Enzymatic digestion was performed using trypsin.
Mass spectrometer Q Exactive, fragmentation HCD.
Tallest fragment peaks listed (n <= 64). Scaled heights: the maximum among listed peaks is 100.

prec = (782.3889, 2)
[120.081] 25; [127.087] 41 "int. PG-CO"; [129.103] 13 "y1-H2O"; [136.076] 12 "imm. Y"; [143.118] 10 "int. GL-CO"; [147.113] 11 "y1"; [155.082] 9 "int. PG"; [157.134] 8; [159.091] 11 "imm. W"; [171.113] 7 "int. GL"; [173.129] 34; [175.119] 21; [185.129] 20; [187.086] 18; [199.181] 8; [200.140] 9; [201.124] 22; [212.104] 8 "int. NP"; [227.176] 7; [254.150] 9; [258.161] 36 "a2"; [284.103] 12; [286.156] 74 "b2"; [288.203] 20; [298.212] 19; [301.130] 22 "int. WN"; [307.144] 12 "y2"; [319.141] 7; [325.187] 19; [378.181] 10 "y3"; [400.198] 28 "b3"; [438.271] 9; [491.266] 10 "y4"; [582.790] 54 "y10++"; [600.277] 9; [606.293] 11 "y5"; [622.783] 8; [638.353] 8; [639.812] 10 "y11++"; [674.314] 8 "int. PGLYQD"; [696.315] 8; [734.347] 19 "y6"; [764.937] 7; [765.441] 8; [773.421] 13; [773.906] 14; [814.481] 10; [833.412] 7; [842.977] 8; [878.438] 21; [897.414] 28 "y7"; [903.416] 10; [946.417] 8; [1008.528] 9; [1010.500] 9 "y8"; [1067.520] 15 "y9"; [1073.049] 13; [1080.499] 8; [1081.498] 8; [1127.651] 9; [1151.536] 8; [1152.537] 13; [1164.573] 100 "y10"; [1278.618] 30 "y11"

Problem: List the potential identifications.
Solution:
#1 VWNPGLYQDLAC(cam)K - 0.99
Another precursor seems to contribute: IALLASDPELYSNR [z=2] - y1 175.119, b2 185.129, b3 298.212, y7 878.438, y9 1080.499, y10 1151.536